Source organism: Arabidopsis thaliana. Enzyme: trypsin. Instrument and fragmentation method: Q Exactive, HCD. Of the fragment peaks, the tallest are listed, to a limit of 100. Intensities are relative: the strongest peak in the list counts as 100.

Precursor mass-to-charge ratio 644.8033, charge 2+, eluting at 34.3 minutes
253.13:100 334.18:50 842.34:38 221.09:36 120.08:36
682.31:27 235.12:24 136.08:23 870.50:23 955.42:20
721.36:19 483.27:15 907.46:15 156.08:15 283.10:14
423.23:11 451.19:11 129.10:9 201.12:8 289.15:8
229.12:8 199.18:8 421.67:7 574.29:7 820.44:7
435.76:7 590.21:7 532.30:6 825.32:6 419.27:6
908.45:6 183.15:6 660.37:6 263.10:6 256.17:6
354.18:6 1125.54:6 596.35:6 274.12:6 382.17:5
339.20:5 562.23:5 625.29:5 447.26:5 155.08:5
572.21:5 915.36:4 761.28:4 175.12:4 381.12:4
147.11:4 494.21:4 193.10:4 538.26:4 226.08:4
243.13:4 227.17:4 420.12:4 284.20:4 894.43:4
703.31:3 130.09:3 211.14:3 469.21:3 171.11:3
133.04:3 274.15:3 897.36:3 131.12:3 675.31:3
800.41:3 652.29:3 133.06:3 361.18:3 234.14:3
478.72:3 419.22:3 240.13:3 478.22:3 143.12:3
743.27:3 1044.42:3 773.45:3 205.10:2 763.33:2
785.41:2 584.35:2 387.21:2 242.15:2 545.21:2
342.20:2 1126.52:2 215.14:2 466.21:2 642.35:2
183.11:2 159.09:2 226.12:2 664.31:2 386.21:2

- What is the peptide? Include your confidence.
  #1 YGLLC[Carbamidomethyl]GSDGLPH	99%

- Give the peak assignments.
  y1 +H 156.08
y2 +P 253.13
y4 +GL 423.23
y5 +D 538.26
y6 +S 625.29
y7 +G 682.31
y8 +C[Carbamidomethyl] 842.34
y8++ 421.67
y9 +L 955.42
y9++ 478.22
y11 +GL 1125.54
b2 +YG 221.09
b3 +L 334.18
b4 +L 447.26
b6 +C[Carbamidomethyl]G 664.31
y2-H2O 235.12
a2 193.10
a4 419.27
int. GL-CO 143.12
int. GL 171.11
int. LP-CO 183.15
int. LL-CO 199.18
int. LP 211.14
int. LL 227.17
int. LC[Carbamidomethyl] 274.12
int. GLL 284.20
int. C[Carbamidomethyl]GSD 420.12
imm(C(cam)) 133.04
imm(Y) 136.08
y9++ isotope 478.72

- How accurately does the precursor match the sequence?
  Theoretical m/z 644.8032; mass error +0.2 ppm.

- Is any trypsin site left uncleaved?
  No site was missed.

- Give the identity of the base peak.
  The ion y2 accounts for m/z 253.13: the last 2 residues (PH), charge 1+.

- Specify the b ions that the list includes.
  b2, b3, b4 and b6.